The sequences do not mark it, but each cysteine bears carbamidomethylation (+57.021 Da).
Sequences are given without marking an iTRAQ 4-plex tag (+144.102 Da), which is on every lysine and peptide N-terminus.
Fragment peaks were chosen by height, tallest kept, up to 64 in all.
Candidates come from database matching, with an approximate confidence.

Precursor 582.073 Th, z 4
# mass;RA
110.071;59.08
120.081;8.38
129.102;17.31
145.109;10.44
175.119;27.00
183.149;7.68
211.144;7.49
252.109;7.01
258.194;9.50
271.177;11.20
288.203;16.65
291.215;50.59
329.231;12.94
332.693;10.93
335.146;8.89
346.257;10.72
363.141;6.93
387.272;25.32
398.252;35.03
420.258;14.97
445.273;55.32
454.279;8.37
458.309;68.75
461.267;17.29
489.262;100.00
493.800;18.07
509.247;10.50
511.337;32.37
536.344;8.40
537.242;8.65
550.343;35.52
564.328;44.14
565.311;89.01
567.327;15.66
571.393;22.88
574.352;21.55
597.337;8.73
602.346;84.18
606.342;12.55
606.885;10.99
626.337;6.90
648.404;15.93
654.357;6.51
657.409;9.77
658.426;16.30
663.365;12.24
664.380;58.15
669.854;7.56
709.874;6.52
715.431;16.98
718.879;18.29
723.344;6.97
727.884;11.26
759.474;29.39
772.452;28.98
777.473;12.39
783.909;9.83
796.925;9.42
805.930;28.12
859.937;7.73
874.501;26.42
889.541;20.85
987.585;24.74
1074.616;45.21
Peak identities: 110.071 (imm(H)), 145.109 (intact tag), 175.119 (y1), 252.109 (internal GGH), 258.194 (b1), 271.177 (y2-NH3), 288.203 (y2), 329.231 (b2), 387.272 (y3), 458.309 (y4), 461.267 (a3), 489.262 (b3), 571.393 (y5), 574.352 (a4), 597.337 (y11-H2O++), 602.346 (b4), 606.342 (y11++), 626.337 (b11++), 654.357 (y13-H2O++), 658.426 (y6), 663.365 (y13++), 669.854 (b12++), 715.431 (b5), 718.879 (y14-H2O++), 727.884 (y14++), 759.474 (y7), 772.452 (b6), 783.909 (b14++), 796.925 (y16-H2O++), 805.930 (y16++), 874.501 (y8), 987.585 (y9), 1074.616 (y10)
Peptide matches: {"LACLIGVEGGHSLDTSLAVLR": "99%"}
Mods: only the fixed ones | Formula: C98[13C]3H173N28[15N]O31S | Calculated mass: 2324.2644 Da | Protein: Dipeptidase 3 (Dpep3, Q9DA79) | Residues: 186-206 | Taxon: Mus musculus | Order not fixed by the main ion series: none

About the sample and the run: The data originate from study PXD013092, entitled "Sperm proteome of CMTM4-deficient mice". The sample was taken from Mus musculus. Sample conditions: material: sperm; itraq mix: Cmtm4 knockout and wild type. Enzyme used for proteolysis: trypsin. Acquisition was done on Q Exactive.